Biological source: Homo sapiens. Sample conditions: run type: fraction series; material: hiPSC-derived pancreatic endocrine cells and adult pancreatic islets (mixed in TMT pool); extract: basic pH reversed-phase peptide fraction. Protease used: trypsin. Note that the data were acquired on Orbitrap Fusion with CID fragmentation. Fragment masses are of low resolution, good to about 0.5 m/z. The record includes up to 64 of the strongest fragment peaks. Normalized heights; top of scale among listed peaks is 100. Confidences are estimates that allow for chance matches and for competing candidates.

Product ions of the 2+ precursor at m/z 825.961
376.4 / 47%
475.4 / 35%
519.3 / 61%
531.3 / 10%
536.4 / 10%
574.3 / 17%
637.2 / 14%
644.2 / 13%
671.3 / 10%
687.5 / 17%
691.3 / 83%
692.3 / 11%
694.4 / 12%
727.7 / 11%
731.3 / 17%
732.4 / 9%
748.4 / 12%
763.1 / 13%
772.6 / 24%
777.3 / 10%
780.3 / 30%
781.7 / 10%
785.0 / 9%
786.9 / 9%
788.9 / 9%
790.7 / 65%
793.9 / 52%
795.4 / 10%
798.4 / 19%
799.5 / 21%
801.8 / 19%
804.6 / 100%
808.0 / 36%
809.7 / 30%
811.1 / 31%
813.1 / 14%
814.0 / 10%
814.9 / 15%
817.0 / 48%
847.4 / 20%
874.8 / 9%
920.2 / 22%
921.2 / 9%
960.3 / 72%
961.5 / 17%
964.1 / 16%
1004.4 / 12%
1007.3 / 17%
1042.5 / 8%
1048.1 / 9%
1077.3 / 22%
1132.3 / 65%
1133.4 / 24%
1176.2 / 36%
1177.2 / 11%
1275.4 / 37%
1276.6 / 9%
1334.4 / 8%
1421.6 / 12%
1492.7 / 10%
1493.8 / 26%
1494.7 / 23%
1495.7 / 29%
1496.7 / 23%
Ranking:
- [TMT6plex]-SSDGDLC[Carbamidomethyl]LVVK[TMT6plex]: 0.99
Chemical formula: C65[13C]8H125N15[15N]2O23S | Calculated mass: 1649.9064 Da | Species: Homo sapiens | Observed mass: 1649.907 Da | Stretches of unproven order: S2-D3, G4-D5
Explained peaks: y1 (376.4), y2 (475.4), y3 (574.3), y4 (687.5), y5 (847.4), y6 (960.3), y8 (1132.3), y10 (1334.4), b3 (519.3), b5 (691.3), b8 (1077.3), b9 (1176.2), b10 (1275.4), p-H2O²⁺ (817.0), b5 iso1 (692.3), y6 iso1 (961.5), y8 iso1 (1133.4), b9 iso1 (1177.2), b10 iso1 (1276.6)